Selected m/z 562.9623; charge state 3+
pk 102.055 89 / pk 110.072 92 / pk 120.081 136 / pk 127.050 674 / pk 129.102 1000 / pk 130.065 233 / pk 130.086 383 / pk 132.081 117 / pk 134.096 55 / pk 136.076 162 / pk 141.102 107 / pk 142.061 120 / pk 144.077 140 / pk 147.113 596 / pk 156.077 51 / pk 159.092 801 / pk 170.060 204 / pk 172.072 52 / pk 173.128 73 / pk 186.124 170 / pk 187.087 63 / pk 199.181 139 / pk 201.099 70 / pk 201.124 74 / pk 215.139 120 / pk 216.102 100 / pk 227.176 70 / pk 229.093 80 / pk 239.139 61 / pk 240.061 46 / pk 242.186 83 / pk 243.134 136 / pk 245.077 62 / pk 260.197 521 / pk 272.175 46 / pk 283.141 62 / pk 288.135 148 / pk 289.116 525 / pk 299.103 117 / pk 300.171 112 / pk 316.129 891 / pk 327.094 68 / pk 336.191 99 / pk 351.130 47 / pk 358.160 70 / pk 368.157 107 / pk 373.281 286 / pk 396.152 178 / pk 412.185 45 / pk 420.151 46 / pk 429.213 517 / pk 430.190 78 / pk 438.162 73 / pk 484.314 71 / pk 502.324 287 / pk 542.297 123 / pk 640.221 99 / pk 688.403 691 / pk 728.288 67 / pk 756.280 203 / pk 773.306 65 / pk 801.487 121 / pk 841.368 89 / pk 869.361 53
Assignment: (+57.02)-NGDGKEDLIWEILK
Reliability: 0.75
Other possibilities: another sequence or form (0.25)
Annotation:
m/z 147.113: y1
m/z 260.197: y2
m/z 373.281: y3
m/z 502.324: y4
m/z 688.403: y5
m/z 801.487: y6
m/z 172.072: b1
m/z 229.093: b2
m/z 773.306: b7
m/z 129.102: y1-H2O
m/z 130.086: y1-NH3
m/z 242.186: y2-H2O
m/z 484.314: y4-H2O
m/z 336.191: y5-NH3++
m/z 327.094: b3-NH3
m/z 756.280: b7-NH3
m/z 869.361: b8-NH3
m/z 144.077: a1
m/z 201.099: a2
m/z 186.124: int. GK
m/z 199.181: int. LI-CO
m/z 215.139: int. EI-CO
m/z 227.176: int. LI
m/z 243.134: int. EI
m/z 245.077: int. ED
m/z 272.175: int. IW-CO
m/z 288.135: int. WE-CO
m/z 300.171: int. IW
m/z 316.129: int. WE
m/z 358.160: int. EDL
m/z 429.213: int. IWE
m/z 430.190: int. DGKE
m/z 542.297: int. LIWE
m/z 102.055: imm. E
m/z 159.092: imm. W

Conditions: The sample was taken from Rattus norvegicus. Recorded for this sample: method: nanoLC-MS/MS, data-dependent acquisition, label-free. The protease here was trypsin.